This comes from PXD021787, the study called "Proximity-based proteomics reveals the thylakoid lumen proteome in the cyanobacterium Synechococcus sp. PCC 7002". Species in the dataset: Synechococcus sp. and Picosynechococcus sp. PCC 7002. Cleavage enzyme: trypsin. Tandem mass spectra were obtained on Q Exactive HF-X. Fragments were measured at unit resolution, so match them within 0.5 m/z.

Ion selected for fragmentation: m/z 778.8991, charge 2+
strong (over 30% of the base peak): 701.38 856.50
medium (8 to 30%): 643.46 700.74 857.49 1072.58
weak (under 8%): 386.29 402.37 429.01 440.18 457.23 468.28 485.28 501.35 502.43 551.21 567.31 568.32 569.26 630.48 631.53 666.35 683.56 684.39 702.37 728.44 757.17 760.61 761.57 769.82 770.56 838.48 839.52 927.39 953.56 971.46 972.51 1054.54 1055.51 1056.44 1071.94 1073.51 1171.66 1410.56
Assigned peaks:
468.28 b5-NH3
485.28 b5
501.35 y4
502.43 y4 13C
568.32 b6-H2O
630.48 y5
631.53 y5 13C
643.46 y11 2+
684.39 b7-NH3
700.74 y12 2+
701.38 b7
702.37 b7 13C
769.82 prec-H2O 2+
838.48 y7-H2O
856.50 y7
857.49 y7 13C
927.39 b9
953.56 y8-H2O
971.46 y8
972.51 y8 13C
1054.54 y9-H2O
1056.44 b10
1072.58 y9
1073.51 y9 13C
Matches: {"VGDNVTDPEEVRVK": "99%"}
Molecular formula: C65H109N19O25
Monoisotopic mass: 1555.7842 Da
Precursor mass error: -0.4 ppm
Backbone bonds with an ion: 7 of 13
Order taken from the database: V1-G2, N4-V5, P8-E9, V11-K14